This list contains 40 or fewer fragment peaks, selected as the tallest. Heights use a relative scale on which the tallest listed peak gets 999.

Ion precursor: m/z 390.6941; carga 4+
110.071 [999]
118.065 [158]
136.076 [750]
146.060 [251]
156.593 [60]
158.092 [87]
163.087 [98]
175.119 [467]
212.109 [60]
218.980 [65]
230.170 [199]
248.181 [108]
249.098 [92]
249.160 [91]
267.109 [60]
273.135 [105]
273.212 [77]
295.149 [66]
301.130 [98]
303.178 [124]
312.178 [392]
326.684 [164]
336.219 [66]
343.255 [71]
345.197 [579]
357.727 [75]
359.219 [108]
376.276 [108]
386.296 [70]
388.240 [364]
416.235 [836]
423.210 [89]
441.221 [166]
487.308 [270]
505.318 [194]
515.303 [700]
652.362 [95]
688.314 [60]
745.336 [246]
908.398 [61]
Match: [TMT6plex]-DAVHYGGW[Trp->Kynurenin]EHR [0.90]
Theoretical neutral mass: 1558.7480 Da | Error: -0.4 ppm | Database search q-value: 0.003 | Protein: Neutral alpha-glucosidase AB (Ganab, Q8BHN3) | Organism: Mus musculus | Residues the ladder does not order: G7-W8
Peak labels: 110.071 is imm. H, 136.076 is imm. Y, 156.593 is y(2)++, 158.092 is y(1)-NH3, 175.119 is y(1), 212.109 is y(3)-H2O++, 230.170 is intact tag, 249.098 is internal EH-H2O, 267.109 is internal EH, 273.135 is internal HY-CO, 295.149 is y(2)-NH3, 301.130 is internal HY, 312.178 is y(2), 326.684 is b(4)++, 345.197 is b(1), 388.240 is a(2), 416.235 is b(2), 423.210 is y(3)-H2O, 441.221 is y(3), 487.308 is a(3), 515.303 is b(3), 652.362 is b(4), 688.314 is y(5), 745.336 is y(6), 908.398 is y(7)

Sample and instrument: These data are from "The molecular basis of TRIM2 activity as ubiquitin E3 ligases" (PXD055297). Species listed for the study: Homo sapiens and Mus musculus. Conditions of this sample: method: TMT isobaric labelling, high pH reversed-phase fractionation, nanoLC-MS/MS DDA; fraction: fraction 7. The enzyme used for digestion was trypsin. Ions fragmented via HCD.